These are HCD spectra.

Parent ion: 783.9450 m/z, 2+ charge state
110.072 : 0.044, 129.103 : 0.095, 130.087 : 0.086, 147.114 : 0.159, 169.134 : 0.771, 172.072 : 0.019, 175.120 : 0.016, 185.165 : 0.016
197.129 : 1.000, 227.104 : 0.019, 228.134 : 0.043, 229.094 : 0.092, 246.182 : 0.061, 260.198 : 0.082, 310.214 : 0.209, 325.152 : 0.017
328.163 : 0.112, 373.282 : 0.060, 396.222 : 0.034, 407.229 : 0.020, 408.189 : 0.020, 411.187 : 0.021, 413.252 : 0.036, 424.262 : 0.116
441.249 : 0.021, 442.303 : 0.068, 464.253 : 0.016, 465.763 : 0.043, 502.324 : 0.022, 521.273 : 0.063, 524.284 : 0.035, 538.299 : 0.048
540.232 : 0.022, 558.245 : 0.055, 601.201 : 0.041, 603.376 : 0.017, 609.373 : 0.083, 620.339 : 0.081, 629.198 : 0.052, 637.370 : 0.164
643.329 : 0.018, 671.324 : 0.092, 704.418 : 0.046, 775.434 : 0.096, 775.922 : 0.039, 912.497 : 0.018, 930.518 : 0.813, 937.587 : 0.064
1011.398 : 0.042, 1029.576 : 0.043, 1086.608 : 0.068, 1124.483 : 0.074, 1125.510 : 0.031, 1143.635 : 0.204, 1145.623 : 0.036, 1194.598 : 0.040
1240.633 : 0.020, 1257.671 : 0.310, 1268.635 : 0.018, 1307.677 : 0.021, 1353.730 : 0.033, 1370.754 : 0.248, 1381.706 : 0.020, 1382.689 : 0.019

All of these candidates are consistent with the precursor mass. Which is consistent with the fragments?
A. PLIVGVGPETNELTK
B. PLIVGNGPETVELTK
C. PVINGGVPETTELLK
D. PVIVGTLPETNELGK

The answer is C. Counting the matched b and y ions gives 1 for A, 1 for B, 20 for C and 5 for D.

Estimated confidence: 99%
Peak assignments:
y1-H2O: 129.10
y1-NH3: 130.09
y1: 147.11
a2: 169.13
internal-NG: 172.07
b2: 197.13
internal-PE: 227.10
internal-IN: 228.13
internal-NGG: 229.09
y2: 260.20
b3: 310.21
internal-NGGV: 328.16
y3: 373.28
b4-NH3: 407.23
b4: 424.26
b5-NH3: 464.25
y8²⁺: 465.76
y4: 502.32
b6-NH3: 521.27
b6: 538.30
internal-PETTE: 558.25
y5: 603.38
a7: 609.37
b7-NH3: 620.34
b7: 637.37
internal-PETTEL: 671.32
y6: 704.42
prec-NH3²⁺: 775.43
y8-H2O: 912.50
y8: 930.52
y9: 1029.58
y10: 1086.61
y11: 1143.64
b12: 1194.60
y12-NH3: 1240.63
y12: 1257.67
b13: 1307.68
y13-NH3: 1353.73
y13: 1370.75